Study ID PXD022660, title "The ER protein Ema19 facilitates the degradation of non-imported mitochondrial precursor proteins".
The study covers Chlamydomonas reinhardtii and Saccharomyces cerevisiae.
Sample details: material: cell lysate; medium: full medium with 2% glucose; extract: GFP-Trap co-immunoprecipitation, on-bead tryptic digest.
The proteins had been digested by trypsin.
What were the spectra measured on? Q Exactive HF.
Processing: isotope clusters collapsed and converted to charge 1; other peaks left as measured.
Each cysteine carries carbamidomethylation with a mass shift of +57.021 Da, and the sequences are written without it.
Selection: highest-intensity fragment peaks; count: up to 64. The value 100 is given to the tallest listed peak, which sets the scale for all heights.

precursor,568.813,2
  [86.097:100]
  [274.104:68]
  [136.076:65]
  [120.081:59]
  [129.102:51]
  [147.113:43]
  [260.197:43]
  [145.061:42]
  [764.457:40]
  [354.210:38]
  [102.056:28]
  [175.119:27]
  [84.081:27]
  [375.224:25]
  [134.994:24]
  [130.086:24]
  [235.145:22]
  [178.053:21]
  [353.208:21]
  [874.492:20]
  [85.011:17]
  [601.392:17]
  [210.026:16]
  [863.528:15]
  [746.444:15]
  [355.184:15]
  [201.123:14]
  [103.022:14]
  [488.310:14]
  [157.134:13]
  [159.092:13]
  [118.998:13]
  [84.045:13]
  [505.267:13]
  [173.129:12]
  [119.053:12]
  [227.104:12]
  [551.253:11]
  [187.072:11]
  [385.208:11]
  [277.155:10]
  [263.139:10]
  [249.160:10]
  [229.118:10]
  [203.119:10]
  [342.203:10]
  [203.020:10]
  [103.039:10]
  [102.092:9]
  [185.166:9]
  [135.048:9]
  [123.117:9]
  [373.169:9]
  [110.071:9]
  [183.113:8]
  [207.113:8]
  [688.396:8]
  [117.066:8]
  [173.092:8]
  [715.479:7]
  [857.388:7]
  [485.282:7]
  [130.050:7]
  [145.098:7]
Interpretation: SGEVYLIDLK
ID confidence: almost certain
Explained intensity: 60%
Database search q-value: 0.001
From protein: Probable metalloprotease ARX1 (ARX1, Q03862)
Protein positions: 313-322
Protein's organism: Saccharomyces cerevisiae
Precursor neutral mass: 1135.611 Da
Termini: one end was not made by the enzyme
Order taken from the database: S1-G2
Interpreted peaks: 84.045 E-H2O immonium, 84.081 K-NH3 immonium, 86.097 L/I immonium, 102.056 E immonium, 117.066 a2, 129.102 y1-H2O, 130.086 y1-NH3, 136.076 Y immonium, 145.061 b2, 147.113 y1, 187.072 GE internal, 201.123 EV-CO internal, 229.118 EV internal, 235.145 VY-CO internal, 249.160 YL-CO internal, 260.197 y2, 263.139 VY internal, 274.104 b3, 277.155 YL internal, 342.203 LID internal, 373.169 b4, 375.224 y3, 488.310 y4, 505.267 EVYL internal, 601.392 y5, 746.444 y6-H2O, 764.457 y6, 863.528 y7